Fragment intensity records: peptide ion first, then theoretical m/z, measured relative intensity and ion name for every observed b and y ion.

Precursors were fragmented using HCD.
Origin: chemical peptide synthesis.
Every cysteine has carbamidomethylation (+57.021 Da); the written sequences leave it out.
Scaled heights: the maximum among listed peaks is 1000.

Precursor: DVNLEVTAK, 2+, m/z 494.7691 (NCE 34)
m/z=147.113 | ab=372 | label=y(1)
m/z=215.103 | ab=434 | label=b(2)
m/z=218.150 | ab=295 | label=y(2)
m/z=319.198 | ab=614 | label=y(3)
m/z=329.146 | ab=182 | label=b(3)
m/z=418.266 | ab=373 | label=y(4)
m/z=547.309 | ab=507 | label=y(5)
m/z=660.393 | ab=403 | label=y(6)
m/z=774.436 | ab=1000 | label=y(7)

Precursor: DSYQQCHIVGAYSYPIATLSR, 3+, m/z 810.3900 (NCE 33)
m/z=175.119 | ab=163 | label=y(1)
m/z=203.066 | ab=26 | label=b(2)
m/z=262.151 | ab=26 | label=y(2)
m/z=375.235 | ab=28 | label=y(3)
m/z=379.232 | ab=146 | label=y(7)^2+
m/z=476.283 | ab=72 | label=y(4)
m/z=547.320 | ab=192 | label=y(5)
m/z=594.759 | ab=23 | label=b(10)^2+
m/z=622.247 | ab=21 | label=b(5)
m/z=660.404 | ab=106 | label=y(6)
m/z=757.457 | ab=1000 | label=y(7)
m/z=919.336 | ab=121 | label=b(7)
m/z=920.520 | ab=142 | label=y(8)
m/z=1007.552 | ab=172 | label=y(9)
m/z=1032.420 | ab=125 | label=b(8)
m/z=1032.520 | ab=20 | label=y(18)^2+
m/z=1131.489 | ab=149 | label=b(9)
m/z=1170.615 | ab=69 | label=y(10)
m/z=1188.510 | ab=60 | label=b(10)
m/z=1259.547 | ab=132 | label=b(11)
m/z=1298.674 | ab=94 | label=y(12)
m/z=1397.742 | ab=25 | label=y(13)
m/z=1422.611 | ab=22 | label=b(12)
m/z=1509.643 | ab=21 | label=b(13)

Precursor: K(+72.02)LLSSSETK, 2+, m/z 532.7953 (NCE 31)
m/z=147.113 | ab=150 | label=y(1)
m/z=248.160 | ab=257 | label=y(2)
m/z=314.207 | ab=406 | label=b(2)
m/z=376.195 | ab=27 | label=y(7)^2+
m/z=377.203 | ab=58 | label=y(3)
m/z=427.292 | ab=171 | label=b(3)
m/z=432.737 | ab=27 | label=y(8)^2+
m/z=464.235 | ab=48 | label=y(4)
m/z=551.267 | ab=112 | label=y(5)
m/z=601.356 | ab=5 | label=b(5)
m/z=638.299 | ab=465 | label=y(6)
m/z=751.383 | ab=1000 | label=y(7)
m/z=864.467 | ab=292 | label=y(8)

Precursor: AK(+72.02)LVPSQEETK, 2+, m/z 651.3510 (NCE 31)
m/z=147.113 | ab=47 | label=y(1)
m/z=248.160 | ab=25 | label=y(2)
m/z=272.160 | ab=878 | label=b(2)
m/z=361.172 | ab=3 | label=y(6)^2+
m/z=377.203 | ab=21 | label=y(3)
m/z=385.245 | ab=591 | label=b(3)
m/z=409.698 | ab=40 | label=y(7)^2+
m/z=459.232 | ab=8 | label=y(8)^2+
m/z=484.313 | ab=77 | label=b(4)
m/z=506.246 | ab=43 | label=y(4)
m/z=578.298 | ab=5 | label=b(10)^2+
m/z=581.366 | ab=6 | label=b(5)
m/z=615.832 | ab=2 | label=y(10)^2+
m/z=634.304 | ab=93 | label=y(5)
m/z=668.398 | ab=2 | label=b(6)
m/z=721.336 | ab=44 | label=y(6)
m/z=818.389 | ab=1000 | label=y(7)
m/z=917.457 | ab=279 | label=y(8)
m/z=925.499 | ab=6 | label=b(8)
m/z=1030.542 | ab=236 | label=y(9)
m/z=1155.589 | ab=2 | label=b(10)

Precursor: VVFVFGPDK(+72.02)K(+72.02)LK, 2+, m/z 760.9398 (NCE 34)
m/z=147.113 | ab=84 | label=y(1)
m/z=199.144 | ab=718 | label=b(2)
m/z=260.197 | ab=38 | label=y(2)
m/z=346.213 | ab=792 | label=b(3)
m/z=436.758 | ab=138 | label=y(6)^2+
m/z=445.281 | ab=79 | label=b(4)
m/z=460.313 | ab=179 | label=y(3)
m/z=465.269 | ab=57 | label=y(7)^2+
m/z=538.803 | ab=105 | label=y(8)^2+
m/z=660.429 | ab=218 | label=y(4)
m/z=775.456 | ab=48 | label=y(5)
m/z=872.509 | ab=437 | label=y(6)
m/z=929.530 | ab=871 | label=y(7)
m/z=1076.599 | ab=1000 | label=y(8)
m/z=1175.667 | ab=241 | label=y(9)
m/z=1322.735 | ab=208 | label=y(10)

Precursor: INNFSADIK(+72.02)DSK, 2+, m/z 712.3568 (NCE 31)
m/z=147.113 | ab=483 | label=y(1)
m/z=228.134 | ab=551 | label=b(2)
m/z=342.177 | ab=294 | label=b(3)
m/z=349.172 | ab=334 | label=y(3)
m/z=489.246 | ab=83 | label=b(4)
m/z=549.288 | ab=392 | label=y(4)
m/z=576.278 | ab=50 | label=b(5)
m/z=598.793 | ab=68 | label=y(10)^2+
m/z=662.372 | ab=307 | label=y(5)
m/z=777.399 | ab=360 | label=y(6)
m/z=848.436 | ab=392 | label=y(7)
m/z=875.426 | ab=62 | label=b(8)
m/z=935.468 | ab=1000 | label=y(8)
m/z=1082.536 | ab=218 | label=y(9)
m/z=1196.579 | ab=254 | label=y(10)
m/z=1310.622 | ab=47 | label=y(11)

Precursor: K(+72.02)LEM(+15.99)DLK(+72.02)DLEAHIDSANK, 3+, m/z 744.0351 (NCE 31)
m/z=147.113 | ab=790 | label=y(1)
m/z=222.129 | ab=12 | label=b(3)^2+
m/z=261.156 | ab=335 | label=y(2)
m/z=314.207 | ab=1000 | label=b(2)
m/z=324.172 | ab=9 | label=y(6)^2+
m/z=332.193 | ab=241 | label=y(3)
m/z=353.160 | ab=10 | label=b(5)^2+
m/z=392.701 | ab=279 | label=y(7)^2+
m/z=419.225 | ab=327 | label=y(4)
m/z=428.220 | ab=150 | label=y(8)^2+
m/z=443.250 | ab=627 | label=b(3)
m/z=492.741 | ab=56 | label=y(9)^2+
m/z=534.252 | ab=522 | label=y(5)
m/z=549.283 | ab=62 | label=y(10)^2+
m/z=590.285 | ab=68 | label=b(4)
m/z=606.796 | ab=189 | label=y(11)^2+
m/z=623.815 | ab=56 | label=b(9)^2+
m/z=647.336 | ab=402 | label=y(6)
m/z=688.337 | ab=71 | label=b(10)^2+
m/z=705.312 | ab=130 | label=b(5)
m/z=706.854 | ab=298 | label=y(12)^2+
m/z=784.395 | ab=456 | label=y(7)
m/z=818.396 | ab=255 | label=b(6)
m/z=820.910 | ab=363 | label=y(14)^2+
m/z=848.927 | ab=32 | label=b(13)^2+
m/z=855.432 | ab=434 | label=y(8)
m/z=894.428 | ab=134 | label=y(15)^2+
m/z=906.440 | ab=138 | label=b(14)^2+
m/z=949.956 | ab=150 | label=b(15)^2+
m/z=958.949 | ab=202 | label=y(16)^2+
m/z=984.474 | ab=377 | label=y(9)
m/z=985.475 | ab=161 | label=b(16)^2+
m/z=1015.491 | ab=73 | label=y(17)^2+
m/z=1018.513 | ab=17 | label=b(7)
m/z=1097.559 | ab=245 | label=y(10)
m/z=1133.539 | ab=294 | label=b(8)
m/z=1212.585 | ab=491 | label=y(11)
m/z=1412.702 | ab=182 | label=y(12)
m/z=1525.786 | ab=104 | label=y(13)

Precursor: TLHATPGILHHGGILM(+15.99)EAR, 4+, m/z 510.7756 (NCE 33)
m/z=175.119 | ab=335 | label=y(1)
m/z=215.139 | ab=80 | label=b(2)
m/z=246.156 | ab=647 | label=y(2)
m/z=261.621 | ab=69 | label=y(4)^2+
m/z=311.171 | ab=31 | label=b(6)^2+
m/z=318.163 | ab=204 | label=y(5)^2+
m/z=352.198 | ab=457 | label=b(3)
m/z=375.199 | ab=827 | label=y(3)
m/z=412.560 | ab=25 | label=b(12)^3+
m/z=423.235 | ab=322 | label=b(4)
m/z=469.261 | ab=60 | label=b(14)^3+
m/z=500.256 | ab=222 | label=y(9)^2+
m/z=506.273 | ab=235 | label=y(14)^3+
m/z=522.234 | ab=1000 | label=y(4)
m/z=524.283 | ab=489 | label=b(5)
m/z=568.785 | ab=104 | label=y(10)^2+
m/z=589.825 | ab=78 | label=b(11)^2+
m/z=609.321 | ab=43 | label=y(17)^3+
m/z=618.336 | ab=111 | label=b(12)^2+
m/z=625.327 | ab=142 | label=y(11)^2+
m/z=635.318 | ab=299 | label=y(5)
m/z=646.847 | ab=500 | label=b(13)^2+
m/z=678.357 | ab=261 | label=b(7)
m/z=681.869 | ab=41 | label=y(12)^2+
m/z=703.389 | ab=361 | label=b(14)^2+
m/z=710.380 | ab=86 | label=y(13)^2+
m/z=758.906 | ab=109 | label=y(14)^2+
m/z=759.931 | ab=122 | label=b(15)^2+
m/z=791.441 | ab=109 | label=b(8)
m/z=809.430 | ab=45 | label=y(15)^2+
m/z=862.445 | ab=207 | label=y(8)
m/z=904.525 | ab=94 | label=b(9)
m/z=999.504 | ab=166 | label=y(9)
m/z=1041.584 | ab=109 | label=b(10)

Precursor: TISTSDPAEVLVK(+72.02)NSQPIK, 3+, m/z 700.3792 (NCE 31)
m/z=147.113 | ab=418 | label=y(1)
m/z=215.139 | ab=1000 | label=b(2)
m/z=260.197 | ab=79 | label=y(2)
m/z=302.171 | ab=89 | label=b(3)
m/z=357.250 | ab=230 | label=y(3)
m/z=485.308 | ab=20 | label=y(4)
m/z=493.287 | ab=16 | label=y(8)^2+
m/z=572.340 | ab=65 | label=y(5)
m/z=605.278 | ab=34 | label=b(6)
m/z=686.383 | ab=424 | label=y(6)
m/z=707.377 | ab=4 | label=b(13)^2+
m/z=773.368 | ab=53 | label=b(8)
m/z=886.499 | ab=223 | label=y(7)
m/z=902.410 | ab=67 | label=b(9)
m/z=985.568 | ab=229 | label=y(8)
m/z=1001.479 | ab=20 | label=b(10)
m/z=1098.652 | ab=89 | label=y(9)
m/z=1114.563 | ab=43 | label=b(11)
m/z=1197.720 | ab=37 | label=y(10)
m/z=1213.631 | ab=14 | label=b(12)
m/z=1326.763 | ab=12 | label=y(11)

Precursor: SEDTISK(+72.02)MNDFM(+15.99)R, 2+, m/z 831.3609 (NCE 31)
m/z=175.119 | ab=416 | label=y(1)
m/z=217.082 | ab=1000 | label=b(2)
m/z=322.154 | ab=104 | label=y(2)
m/z=332.109 | ab=351 | label=b(3)
m/z=417.198 | ab=54 | label=b(7)^2+
m/z=433.157 | ab=784 | label=b(4)
m/z=469.223 | ab=216 | label=y(3)
m/z=546.241 | ab=65 | label=b(5)
m/z=558.744 | ab=59 | label=y(8)^2+
m/z=584.250 | ab=138 | label=y(4)
m/z=597.253 | ab=48 | label=b(10)^2+
m/z=615.286 | ab=3 | label=y(9)^2+
m/z=633.273 | ab=51 | label=b(6)
m/z=698.293 | ab=350 | label=y(5)
m/z=787.845 | ab=10 | label=y(12)^2+
m/z=829.333 | ab=451 | label=y(6)
m/z=833.389 | ab=25 | label=b(7)
m/z=1029.449 | ab=226 | label=y(7)
m/z=1116.481 | ab=940 | label=y(8)
m/z=1229.565 | ab=131 | label=y(9)
m/z=1330.613 | ab=28 | label=y(10)
m/z=1340.568 | ab=2 | label=b(11)
m/z=1445.640 | ab=43 | label=y(11)

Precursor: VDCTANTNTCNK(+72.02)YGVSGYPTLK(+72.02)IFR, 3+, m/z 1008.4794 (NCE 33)
m/z=175.119 | ab=221 | label=y(1)
m/z=322.187 | ab=59 | label=y(2)
m/z=435.271 | ab=105 | label=y(3)
m/z=473.790 | ab=136 | label=y(7)^2+
m/z=635.388 | ab=70 | label=y(4)
m/z=748.472 | ab=48 | label=y(5)
m/z=849.519 | ab=70 | label=y(6)
m/z=946.572 | ab=1000 | label=y(7)
m/z=1109.635 | ab=119 | label=y(8)
m/z=1166.657 | ab=288 | label=y(9)
m/z=1253.689 | ab=576 | label=y(10)
m/z=1409.779 | ab=239 | label=y(12)
m/z=1572.842 | ab=89 | label=y(13)

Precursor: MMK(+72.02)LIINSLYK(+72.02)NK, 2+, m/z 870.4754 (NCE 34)
m/z=147.113 | ab=74 | label=y(1)
m/z=261.156 | ab=169 | label=y(2)
m/z=263.088 | ab=79 | label=b(2)
m/z=461.272 | ab=292 | label=y(3)
m/z=463.204 | ab=1000 | label=b(3)
m/z=526.293 | ab=18 | label=y(8)^2+
m/z=576.288 | ab=223 | label=b(4)
m/z=624.335 | ab=252 | label=y(4)
m/z=689.372 | ab=46 | label=b(5)
m/z=737.419 | ab=73 | label=y(5)
m/z=824.451 | ab=151 | label=y(6)
m/z=938.494 | ab=268 | label=y(7)
m/z=1051.578 | ab=409 | label=y(8)
m/z=1164.662 | ab=299 | label=y(9)
m/z=1277.746 | ab=217 | label=y(10)
m/z=1477.862 | ab=33 | label=y(11)

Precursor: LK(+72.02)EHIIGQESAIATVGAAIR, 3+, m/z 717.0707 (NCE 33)
m/z=175.119 | ab=222 | label=y(1)
m/z=288.203 | ab=123 | label=y(2)
m/z=293.687 | ab=23 | label=y(6)^2+
m/z=314.207 | ab=75 | label=b(2)
m/z=359.240 | ab=72 | label=y(3)
m/z=430.277 | ab=99 | label=y(4)
m/z=443.250 | ab=43 | label=b(3)
m/z=487.299 | ab=631 | label=y(5)
m/z=496.282 | ab=128 | label=b(8)^2+
m/z=560.803 | ab=220 | label=b(9)^2+
m/z=580.309 | ab=97 | label=b(4)
m/z=586.367 | ab=264 | label=y(6)
m/z=604.320 | ab=119 | label=b(10)^2+
m/z=639.838 | ab=122 | label=b(11)^2+
m/z=687.415 | ab=665 | label=y(7)
m/z=693.393 | ab=187 | label=b(5)
m/z=758.452 | ab=1000 | label=y(8)
m/z=806.477 | ab=258 | label=b(6)
m/z=863.499 | ab=71 | label=b(7)
m/z=871.536 | ab=342 | label=y(9)
m/z=942.573 | ab=102 | label=y(10)
m/z=991.557 | ab=153 | label=b(8)
m/z=1029.605 | ab=90 | label=y(11)
m/z=1120.600 | ab=93 | label=b(9)
m/z=1207.632 | ab=61 | label=b(10)
m/z=1278.669 | ab=292 | label=b(11)
m/z=1391.753 | ab=34 | label=b(12)